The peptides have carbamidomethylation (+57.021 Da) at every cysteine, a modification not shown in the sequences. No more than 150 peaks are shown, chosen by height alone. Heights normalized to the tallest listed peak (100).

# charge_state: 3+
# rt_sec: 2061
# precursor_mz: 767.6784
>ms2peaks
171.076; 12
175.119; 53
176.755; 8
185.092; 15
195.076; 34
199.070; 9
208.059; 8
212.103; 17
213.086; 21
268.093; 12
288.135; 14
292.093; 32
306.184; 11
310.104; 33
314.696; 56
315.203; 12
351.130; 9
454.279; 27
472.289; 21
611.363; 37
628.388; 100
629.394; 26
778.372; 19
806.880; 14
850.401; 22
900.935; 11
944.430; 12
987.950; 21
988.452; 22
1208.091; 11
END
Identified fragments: 175.119 -> y(1)+ +R, 628.388 -> y(5)+, 314.696 -> y(5)++, 778.372 -> y(12)++, 806.880 -> y(13)++ +G, 850.401 -> y(14)++ +S, 900.935 -> y(15)++ +T, 944.430 -> y(16)++ +S, 987.950 -> y(17)++ +S, 212.103 -> b(2)+ +NP, 611.363 -> y(5)-NH3+, 306.184 -> y(5)-NH3++, 195.076 -> b(2)-NH3+, 310.104 -> b(3)-NH3+, 185.092 -> internal PD-CO, 213.086 -> internal PD, 288.135 -> internal PW(+3.99), 454.279 -> internal PTVR, 629.394 -> y(5)+ isotope, 988.452 -> y(17)++ isotope
Candidates:
  NPDSSTSGPW(+3.99)CYTTDPTVRR: 35%
  another sequence or form: 65%

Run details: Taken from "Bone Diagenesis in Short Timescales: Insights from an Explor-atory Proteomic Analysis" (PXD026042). The sample under study is from Rattus rattus. The sample: material: limb bone; extract: acid-insoluble guanidine hydrochloride extract. enzyme=trypsin. MS used: Q Exactive HF.